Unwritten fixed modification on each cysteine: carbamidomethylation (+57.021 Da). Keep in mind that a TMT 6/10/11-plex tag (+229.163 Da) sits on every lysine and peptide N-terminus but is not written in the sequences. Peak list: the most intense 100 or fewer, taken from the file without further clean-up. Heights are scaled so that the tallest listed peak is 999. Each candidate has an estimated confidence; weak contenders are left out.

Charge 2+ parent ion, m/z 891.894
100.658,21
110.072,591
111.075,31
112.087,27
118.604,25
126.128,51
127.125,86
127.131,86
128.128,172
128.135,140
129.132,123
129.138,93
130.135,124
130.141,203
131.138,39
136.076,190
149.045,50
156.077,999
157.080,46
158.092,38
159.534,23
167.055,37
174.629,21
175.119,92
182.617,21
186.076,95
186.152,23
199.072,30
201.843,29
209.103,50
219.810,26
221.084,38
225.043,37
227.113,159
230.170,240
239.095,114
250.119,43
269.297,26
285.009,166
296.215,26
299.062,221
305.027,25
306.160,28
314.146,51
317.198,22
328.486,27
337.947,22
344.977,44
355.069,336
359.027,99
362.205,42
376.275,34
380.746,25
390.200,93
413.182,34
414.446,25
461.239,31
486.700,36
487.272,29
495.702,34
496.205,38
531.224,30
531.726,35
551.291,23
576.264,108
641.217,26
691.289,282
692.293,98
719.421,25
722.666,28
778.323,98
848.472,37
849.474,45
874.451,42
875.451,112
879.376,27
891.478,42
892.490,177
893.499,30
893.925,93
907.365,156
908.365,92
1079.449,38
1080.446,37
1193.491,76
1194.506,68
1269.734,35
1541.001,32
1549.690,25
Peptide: CADDSETANYISAH (0.99)
Modifications: only the fixed ones; Formula: C70[13C]4H112N19[15N]O29S; Calculated mass: 1781.7729 Da; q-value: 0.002; Protein: E3 ubiquitin-protein ligase ARIH2 (Arih2, Q9Z1K6); Protein's organism: Mus musculus; Cleavage: one end was not made by the enzyme; Order not shown by the fragments: T7-A8, Y10-I11
Explained peaks: 110.072 H immonium, 111.075 H immonium+i, 126.128 tag reporter, 127.125 tag reporter, 127.131 tag reporter, 128.128 tag reporter, 128.135 tag reporter, 129.132 tag reporter, 129.138 tag reporter, 130.135 tag reporter, 130.141 tag reporter, 131.138 tag reporter, 136.076 Y immonium, 156.077 y1, 157.080 y1+i, 209.103 y2-H2O, 227.113 y2, 230.170 tag ion, 314.146 y3, 362.205 a1, 390.200 b1, 461.239 b2, 576.264 b3, 691.289 b4, 692.293 b4+i, 778.323 b5, 879.376 a6, 907.365 b6, 908.365 b6+i, 1079.449 b8, 1080.446 b8+i, 1193.491 b9

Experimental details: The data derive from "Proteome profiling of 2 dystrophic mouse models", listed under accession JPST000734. The sample was prepared from Mus musculus. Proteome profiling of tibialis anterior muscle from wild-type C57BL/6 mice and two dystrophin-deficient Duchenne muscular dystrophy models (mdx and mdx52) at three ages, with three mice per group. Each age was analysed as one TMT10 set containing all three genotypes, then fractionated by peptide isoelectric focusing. The sample: strain: C57BL/6 background; material: tibialis anterior muscle; health: mixed: healthy and Duchenne muscular dystrophy models; time: 16 weeks of age; multiplexed genotypes: wild type, mdx, mdx52 (3 mice each); fraction: IEF fraction 08. Protein cleavage by trypsin. Note that the data were acquired on Q Exactive with HCD fragmentation.